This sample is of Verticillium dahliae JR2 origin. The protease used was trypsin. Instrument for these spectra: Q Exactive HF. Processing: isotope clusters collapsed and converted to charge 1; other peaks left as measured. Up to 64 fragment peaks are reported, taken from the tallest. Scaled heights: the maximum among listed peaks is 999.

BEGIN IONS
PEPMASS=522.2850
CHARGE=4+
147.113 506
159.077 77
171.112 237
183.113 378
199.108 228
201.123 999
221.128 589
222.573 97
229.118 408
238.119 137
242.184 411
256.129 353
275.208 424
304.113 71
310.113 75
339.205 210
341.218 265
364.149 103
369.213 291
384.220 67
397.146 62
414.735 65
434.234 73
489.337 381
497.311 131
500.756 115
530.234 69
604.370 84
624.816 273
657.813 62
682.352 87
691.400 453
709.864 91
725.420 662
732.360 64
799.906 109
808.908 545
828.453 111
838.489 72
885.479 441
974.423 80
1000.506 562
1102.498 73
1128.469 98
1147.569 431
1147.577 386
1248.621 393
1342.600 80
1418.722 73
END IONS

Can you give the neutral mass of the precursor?
2085.111 Da. Working: subtract the proton mass 1.00728 from the m/z, then multiply by 4.

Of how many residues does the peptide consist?
Its length is 19 residues.

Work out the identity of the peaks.
y1 +K 147.113
y2 +K 275.208
y4 +TL 489.337
y5 +D 604.370
y6 +S 691.400
y7 +H 828.453
y7^2+ 414.735
y8 +G 885.479
y9 +D 1000.506
y9^2+ 500.756
y10 +F 1147.577
y11 +T 1248.621
y11^2+ 624.816
y13 +GL 1418.722
y13^2+ 709.864
y15^2+ +PT 808.908
b2 +LD 229.118
b7 725.420
b8 +L 838.489
y8-18^2+ 434.234
y15-18^2+ 799.906
a2 201.123
TG internal 159.077
GL internal 171.112
PT internal 199.108
PTG-18 internal 238.119
LK internal 242.184
PTG internal 256.129
SDT internal 304.113
DGH internal 310.113
TFD internal 364.149
PTGL internal 369.213
DGHS internal 397.146

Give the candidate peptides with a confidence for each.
{"LDLKPTGLTFDGHSDTLKK": 0.99}

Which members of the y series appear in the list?
y1, y2, y4, y5, y6, y7, y8, y9, y10, y11, y13 and y15.

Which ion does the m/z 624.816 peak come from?
The peak at m/z 624.816 is y11^2+: the last 11 residues (TFDGHSDTLKK), charge 2+.

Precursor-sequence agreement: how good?
The calculated m/z is 522.2849, so the error is +0.1 ppm.

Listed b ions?
b2, b7 and b8.